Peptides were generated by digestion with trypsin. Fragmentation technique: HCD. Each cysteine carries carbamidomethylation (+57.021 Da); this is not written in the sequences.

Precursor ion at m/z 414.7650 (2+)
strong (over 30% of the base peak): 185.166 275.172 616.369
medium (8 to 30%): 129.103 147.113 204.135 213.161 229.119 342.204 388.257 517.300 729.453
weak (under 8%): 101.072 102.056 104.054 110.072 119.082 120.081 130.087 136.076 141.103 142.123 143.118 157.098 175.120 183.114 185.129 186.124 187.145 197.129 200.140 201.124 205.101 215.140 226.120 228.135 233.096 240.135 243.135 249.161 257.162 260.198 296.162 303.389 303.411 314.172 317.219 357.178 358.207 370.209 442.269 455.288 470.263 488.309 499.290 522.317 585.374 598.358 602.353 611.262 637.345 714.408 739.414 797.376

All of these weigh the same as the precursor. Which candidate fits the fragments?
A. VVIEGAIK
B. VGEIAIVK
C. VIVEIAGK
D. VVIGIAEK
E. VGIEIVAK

Result: C, VIVEIAGK. A count of matched b and y ions gives 5 for A, 4 for B, 8 for C, 3 for D and 4 for E.

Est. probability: 99%
What each peak is: 185.166 -> a2, 616.369 -> y6, 275.172 -> y3, 213.161 -> b2, 388.257 -> y4, 517.300 -> y5, 204.135 -> y2, 229.119 -> int VE, 129.103 -> y1-18, 342.204 -> int IVE, 729.453 -> y7, 147.113 -> y1, 130.087 -> y1-17, 201.124 -> int VE-28, 186.124 -> y2-18, 499.290 -> y5-18, 215.140 -> int EI-28, 257.162 -> y3-18, 314.172 -> int EIA, 243.135 -> int EI, 598.358 -> y6-18, 185.129 -> int IA, 455.288 -> int IVEI, 102.056 -> imm E, 296.162 -> int EIA-18